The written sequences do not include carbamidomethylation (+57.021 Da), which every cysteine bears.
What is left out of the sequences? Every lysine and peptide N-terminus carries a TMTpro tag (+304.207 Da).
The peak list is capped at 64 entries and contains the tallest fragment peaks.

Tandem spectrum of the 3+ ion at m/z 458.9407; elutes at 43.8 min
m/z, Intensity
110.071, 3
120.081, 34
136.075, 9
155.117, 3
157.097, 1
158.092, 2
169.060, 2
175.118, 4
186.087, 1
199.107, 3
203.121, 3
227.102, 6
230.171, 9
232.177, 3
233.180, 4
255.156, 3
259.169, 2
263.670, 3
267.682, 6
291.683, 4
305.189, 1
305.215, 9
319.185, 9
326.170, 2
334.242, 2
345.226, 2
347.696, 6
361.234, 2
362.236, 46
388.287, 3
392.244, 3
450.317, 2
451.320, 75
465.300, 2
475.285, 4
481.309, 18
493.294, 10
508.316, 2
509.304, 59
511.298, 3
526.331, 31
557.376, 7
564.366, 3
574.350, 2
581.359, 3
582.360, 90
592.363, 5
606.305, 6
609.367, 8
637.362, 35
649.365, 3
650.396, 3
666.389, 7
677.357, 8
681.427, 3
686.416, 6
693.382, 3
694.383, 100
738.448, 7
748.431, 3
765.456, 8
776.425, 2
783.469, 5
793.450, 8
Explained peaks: 451.320 is y1; 582.360 is y2; 291.683 is y2(2+); 681.427 is y3; 738.448 is y4; 362.236 is b1; 509.304 is b2; 637.362 is b3; 694.383 is b4; 793.450 is b5; 677.357 is b4-17; 776.425 is b5-17; 334.242 is a1; 481.309 is a2; 609.367 is a3; 666.389 is a4; 765.456 is a5; 157.097 is internal GV; 158.092 is internal QG-28; 186.087 is internal QG; 120.081 is Imm-F; 305.215 is cleaved tag
Best candidate: GFQGVMK
Match probability: 0.99
Modified residues: only the fixed ones
Formula: C50[13C]14H105N11[15N]4O15S
Calculated mass: 1373.7986 Da
Error: +1.2 ppm
Intensity explained: 73%
Cleavages seen: 6 of 6
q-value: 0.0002
Protein: Large ribosomal subunit protein uL3m (MRPL3, P09001)
Protein positions: 214-220
Protein's organism: Homo sapiens
Precursor neutral mass: 1373.800 Da
Stretches of unproven order: none

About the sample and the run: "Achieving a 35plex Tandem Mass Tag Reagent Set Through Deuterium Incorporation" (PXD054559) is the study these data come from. Taxon: Homo sapiens. Conditions of this sample: material: cells. The protease here was trypsin. Ions fragmented via HCD.